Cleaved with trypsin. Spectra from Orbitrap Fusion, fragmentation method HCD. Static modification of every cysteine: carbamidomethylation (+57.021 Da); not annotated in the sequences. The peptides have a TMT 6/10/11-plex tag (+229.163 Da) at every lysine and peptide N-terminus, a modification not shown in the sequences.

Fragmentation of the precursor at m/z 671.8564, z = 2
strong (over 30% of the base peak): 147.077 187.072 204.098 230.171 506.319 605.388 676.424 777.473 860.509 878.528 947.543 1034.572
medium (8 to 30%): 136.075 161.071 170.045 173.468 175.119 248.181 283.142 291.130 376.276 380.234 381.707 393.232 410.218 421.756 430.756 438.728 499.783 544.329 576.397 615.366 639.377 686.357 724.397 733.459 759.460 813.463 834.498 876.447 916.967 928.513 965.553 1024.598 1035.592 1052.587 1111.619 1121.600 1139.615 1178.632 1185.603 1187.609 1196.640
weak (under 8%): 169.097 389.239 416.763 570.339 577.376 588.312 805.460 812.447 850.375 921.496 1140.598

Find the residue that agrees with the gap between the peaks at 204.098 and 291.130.
The residue matching the gap of 87.032 is serine (S), residue mass 87.032.

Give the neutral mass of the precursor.
With 1.00728 as the proton mass, (m/z − 1.00728) × 2 = 1341.698 Da.

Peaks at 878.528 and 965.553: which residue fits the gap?
A gap of 87.025 fits serine (S), residue mass 87.032.

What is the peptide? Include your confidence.
YLVATTSSSGQ
Match probability: 99%
Competing matches: nothing close

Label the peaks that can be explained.
b(4) = 676.424 | b(3) = 605.388 | y(1) = 147.077 | b(5) = 777.473 | y(2) = 204.098 | b(2) = 506.319 | cleaved tag = 230.171 | y(2)-NH3 = 187.072 | b(6)-H2O = 860.509 | b(8)-H2O = 1034.572 | b(7)-H2O = 947.543 | b(6) = 878.528 | b(5)-H2O = 759.460 | b(7) = 965.553 | b(1) = 393.232 | b(9)-H2O = 1121.600 | b(8) = 1052.587 | y(3) = 291.130 | a(9) = 1111.619 | b(10) = 1196.640 | b(10)-H2O = 1178.632 | b(9) = 1139.615 | Y immonium = 136.075